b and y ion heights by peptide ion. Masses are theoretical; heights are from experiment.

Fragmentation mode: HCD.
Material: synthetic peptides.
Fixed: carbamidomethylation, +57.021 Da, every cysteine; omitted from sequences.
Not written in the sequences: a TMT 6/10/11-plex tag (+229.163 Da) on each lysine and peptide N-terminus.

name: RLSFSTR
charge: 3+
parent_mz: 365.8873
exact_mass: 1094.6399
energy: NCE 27
msms:
  175.12: 50  # y1
  182.10: 4  # y3^2
  193.64: 25  # b1^2
  250.18: 7  # b2^2
  255.64: 9  # y4^2
  276.17: 13  # y2
  293.70: 9  # b3^2
  363.20: 100  # y3
  367.23: 11  # b4^2
  386.27: 3  # b1
  410.75: 23  # b5^2
  461.27: 41  # b6^2
  510.27: 44  # y4
  597.30: 21  # y5
  710.38: 9  # y6

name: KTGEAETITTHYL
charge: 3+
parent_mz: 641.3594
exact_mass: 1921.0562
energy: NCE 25
msms:
  295.17: 42  # y2
  432.22: 32  # y3
  437.77: 13  # b4^2
  533.27: 10  # y4
  537.81: 20  # b6^2
  588.34: 77  # b7^2
  634.32: 5  # y5
  644.88: 48  # b8^2
  695.40: 60  # b9^2
  745.93: 100  # b10^2
  814.46: 23  # b11^2

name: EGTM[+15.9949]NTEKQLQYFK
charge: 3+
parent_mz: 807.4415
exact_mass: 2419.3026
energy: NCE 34
msms:
  359.21: 56  # b1
  376.28: 100  # y1
  416.23: 18  # b2
  517.28: 25  # b3
  523.34: 70  # y2
  664.32: 4  # b4
  683.36: 16  # b8^2
  686.41: 74  # y3
  706.94: 53  # y7^2
  747.39: 26  # b9^2
  771.46: 66  # y8^2
  778.36: 5  # b5
  803.93: 15  # b10^2
  814.47: 59  # y4
  821.98: 24  # y9^2
  867.96: 16  # b11^2
  879.00: 16  # y10^2
  927.55: 33  # y5
  1008.45: 6  # b7
  1023.02: 7  # b13^2
  1031.56: 7  # y13^2
  1055.61: 18  # y6

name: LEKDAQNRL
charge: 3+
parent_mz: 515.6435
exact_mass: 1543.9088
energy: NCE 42
msms:
  132.10: 4  # y1
  288.20: 4  # y2
  343.25: 15  # b1
  402.25: 4  # y3
  415.28: 10  # b3^2
  472.30: 27  # b2
  472.79: 100  # b4^2
  508.31: 31  # b5^2
  530.30: 3  # y4
  537.32: 6  # y7^2
  572.34: 20  # b6^2
  601.34: 44  # y5
  601.84: 14  # y8^2
  629.36: 20  # b7^2
  716.37: 4  # y6

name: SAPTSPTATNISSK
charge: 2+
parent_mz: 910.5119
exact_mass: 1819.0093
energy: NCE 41
msms:
  317.20: 100  # b1
  376.28: 30  # y1
  388.24: 75  # b2
  463.31: 26  # y2
  485.29: 5  # b3
  550.34: 44  # y3
  586.34: 19  # b4
  663.42: 13  # y4
  673.37: 24  # b5
  777.47: 12  # y5
  871.47: 6  # b7
  878.51: 11  # y6
  942.51: 5  # b8
  949.55: 7  # y7
  1043.56: 3  # b9
  1050.60: 3  # y8
  1147.65: 10  # y9
  1157.60: 5  # b10
  1234.68: 3  # y10
  1270.68: 1  # b11
  1335.73: 1  # y11
  1432.78: 3  # y12

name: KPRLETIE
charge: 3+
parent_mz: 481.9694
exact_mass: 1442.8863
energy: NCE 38
msms:
  148.06: 82  # y1
  261.14: 18  # y2
  294.22: 24  # b1^2
  420.79: 13  # b3^2
  477.34: 4  # b4^2
  541.86: 70  # b5^2
  587.43: 11  # b1
  592.38: 100  # b6^2
  648.92: 18  # b7^2
  857.47: 21  # y7
  1183.76: 2  # b6

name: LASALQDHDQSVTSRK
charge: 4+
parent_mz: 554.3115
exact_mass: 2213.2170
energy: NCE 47
msms:
  266.69: 2  # y2^2
  310.21: 2  # y3^2
  343.25: 34  # b1
  360.73: 3  # y4^2
  376.28: 35  # y1
  410.27: 2  # y5^2
  414.29: 46  # b2
  429.57: 4  # y9^3
  453.78: 8  # y6^2
  501.32: 100  # b3
  517.81: 33  # y7^2
  533.30: 4  # b8^2
  572.36: 91  # b4
  575.32: 25  # y8^2
  590.81: 9  # b9^2
  619.41: 1  # y3
  643.85: 15  # y9^2
  685.44: 21  # b5
  701.37: 4  # y10^2
  720.46: 3  # y4
  813.50: 5  # b6
  819.52: 2  # y5
  906.56: 4  # y6
  928.53: 9  # b7
  1034.62: 2  # y7
  1149.64: 3  # y8

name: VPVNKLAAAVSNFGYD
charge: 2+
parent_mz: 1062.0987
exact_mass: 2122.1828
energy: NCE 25
msms:
  329.24: 99  # b1
  501.20: 7  # y4
  525.36: 4  # b3
  626.41: 15  # b8^2
  661.93: 28  # b9^2
  702.27: 12  # y6
  711.47: 59  # b10^2
  754.98: 21  # b11^2
  801.34: 7  # y7
  812.00: 46  # b12^2
  872.38: 5  # y8
  885.54: 93  # b13^2
  897.98: 22  # y15^2
  914.05: 68  # b14^2
  943.42: 4  # y9
  995.58: 100  # b15^2
  1109.74: 10  # b6
  1180.78: 11  # b7
  1251.82: 14  # b8
  1322.86: 9  # b9
  1421.92: 12  # b10
  1794.96: 15  # y15

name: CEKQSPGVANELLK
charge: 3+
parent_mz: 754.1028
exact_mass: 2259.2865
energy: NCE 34
msms:
  376.28: 89  # y1
  390.20: 12  # b1
  438.75: 15  # b3^2
  489.36: 75  # y2
  502.78: 41  # b4^2
  519.24: 16  # b2
  546.30: 100  # b5^2
  585.36: 14  # y9^2
  594.83: 4  # b6^2
  602.44: 54  # y3
  623.34: 95  # b7^2
  672.87: 91  # b8^2
  708.39: 64  # b9^2
  731.49: 25  # y4
  765.41: 59  # b10^2
  829.93: 77  # b11^2
  845.53: 41  # y5
  871.53: 13  # y12^2
  876.50: 5  # b3
  886.47: 41  # b12^2
  916.57: 47  # y6
  943.02: 13  # b13^2
  1004.56: 12  # b4
  1015.63: 5  # y7
  1072.66: 7  # y8
  1091.59: 12  # b5
  1169.71: 22  # y9
  1256.74: 4  # y10

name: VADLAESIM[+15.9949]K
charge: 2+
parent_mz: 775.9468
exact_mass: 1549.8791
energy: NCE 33
msms:
  329.24: 47  # b1
  376.28: 29  # y1
  400.28: 24  # b2
  515.30: 100  # b3
  523.31: 12  # y2
  628.39: 29  # b4
  699.42: 24  # b5
  723.43: 18  # y4
  828.47: 29  # b6
  852.47: 6  # y5
  915.50: 18  # b7
  923.51: 12  # y6
  1028.58: 12  # b8
  1036.59: 18  # y7
  1222.66: 12  # y9

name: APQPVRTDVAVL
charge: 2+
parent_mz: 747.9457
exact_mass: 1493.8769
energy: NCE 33
msms:
  132.10: 1  # y1
  231.17: 10  # y2
  301.21: 100  # b1
  302.21: 11  # y3
  398.26: 2  # b2
  439.77: 8  # b6^2
  490.30: 2  # b7^2
  526.32: 22  # b3
  547.81: 74  # b8^2
  597.35: 18  # b9^2
  597.85: 14  # y11^2
  632.86: 50  # b10^2
  682.40: 70  # b11^2
  722.44: 7  # b5
  773.45: 2  # y7
  969.57: 14  # y9
  1094.62: 2  # b8
  1097.63: 2  # y10
  1193.68: 1  # b9
  1194.68: 59  # y11
  1264.72: 4  # b10

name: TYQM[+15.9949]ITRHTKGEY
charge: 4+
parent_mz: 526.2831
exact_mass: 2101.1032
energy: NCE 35
msms:
  182.08: 56  # y1
  331.22: 52  # b1
  445.25: 11  # y9^3
  482.26: 15  # y6^2
  494.28: 100  # b2
  560.31: 15  # y7^2
  570.31: 7  # b7^2
  579.00: 7  # b10^3
  598.00: 4  # b11^3
  610.83: 96  # y8^2
  622.34: 56  # b3
  638.84: 4  # b8^2
  641.02: 11  # b12^3
  667.37: 59  # y9^2
  725.40: 11  # y4
  740.89: 15  # y10^2
  769.38: 7  # b4
  826.45: 7  # y5
  882.46: 7  # b5

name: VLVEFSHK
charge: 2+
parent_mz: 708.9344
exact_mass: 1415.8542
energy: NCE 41
msms:
  329.24: 100  # b1
  376.28: 71  # y1
  442.32: 81  # b2
  513.33: 40  # y2
  541.39: 44  # b3
  600.37: 35  # y3
  670.43: 63  # b4
  747.44: 34  # y4
  817.50: 25  # b5
  876.48: 27  # y5
  904.53: 22  # b6
  975.55: 28  # y6
  1041.59: 7  # b7
  1088.63: 27  # y7

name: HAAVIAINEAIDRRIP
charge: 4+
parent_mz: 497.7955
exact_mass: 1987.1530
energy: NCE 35
msms:
  116.07: 4  # y1
  184.12: 5  # b1^2
  219.64: 19  # b2^2
  229.15: 1  # y2
  255.16: 29  # b3^2
  271.18: 17  # y4^2
  304.69: 11  # b4^2
  361.23: 3  # b5^2
  367.23: 26  # b1
  385.26: 2  # y3
  420.76: 9  # y7^2
  438.27: 29  # b2
  485.28: 6  # y8^2
  509.30: 70  # b3
  510.31: 18  # b8^2
  541.36: 14  # y4
  542.30: 22  # y9^2
  598.84: 43  # y10^2
  608.37: 48  # b4
  634.36: 100  # y11^2
  690.90: 50  # y12^2
  721.46: 4  # b5
  740.44: 15  # y13^2
  775.95: 2  # y14^2
  792.49: 4  # b6